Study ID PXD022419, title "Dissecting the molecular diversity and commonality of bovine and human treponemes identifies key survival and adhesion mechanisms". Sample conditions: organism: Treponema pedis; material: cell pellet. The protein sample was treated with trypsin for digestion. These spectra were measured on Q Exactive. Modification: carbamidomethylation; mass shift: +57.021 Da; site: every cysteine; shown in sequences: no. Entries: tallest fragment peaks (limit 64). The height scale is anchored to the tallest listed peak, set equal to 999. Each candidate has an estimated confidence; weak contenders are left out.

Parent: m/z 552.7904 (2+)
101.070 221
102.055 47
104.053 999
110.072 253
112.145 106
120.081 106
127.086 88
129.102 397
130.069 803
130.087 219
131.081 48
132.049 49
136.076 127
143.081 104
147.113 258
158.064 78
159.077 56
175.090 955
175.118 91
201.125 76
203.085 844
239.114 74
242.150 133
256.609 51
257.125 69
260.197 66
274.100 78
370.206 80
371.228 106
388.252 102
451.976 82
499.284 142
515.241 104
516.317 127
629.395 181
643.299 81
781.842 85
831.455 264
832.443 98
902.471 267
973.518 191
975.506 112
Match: MAASDIQQLK 0.99
PTMs: none
Mass error: +1.6 ppm
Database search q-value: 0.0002
Precursor neutral mass: 1103.566 Da
Order taken from the database: S4-D5
Explained peaks: 147.113 [y1] | 260.197 [y2] | 388.252 [y3] | 516.317 [y4] | 629.395 [y5] | 831.455 [y7] | 973.518 [y9] | 203.085 [b2] | 129.102 [y1-H2O] | 130.087 [y1-NH3] | 371.228 [y3-NH3] | 499.284 [y4-NH3] | 175.090 [a2] | 131.081 [internal AS-CO] | 143.081 [internal AA] | 159.077 [internal AS] | 242.150 [internal IQ] | 257.125 [internal QQ] | 370.206 [internal IQQ] | 101.070 [Q immonium] | 104.053 [M immonium]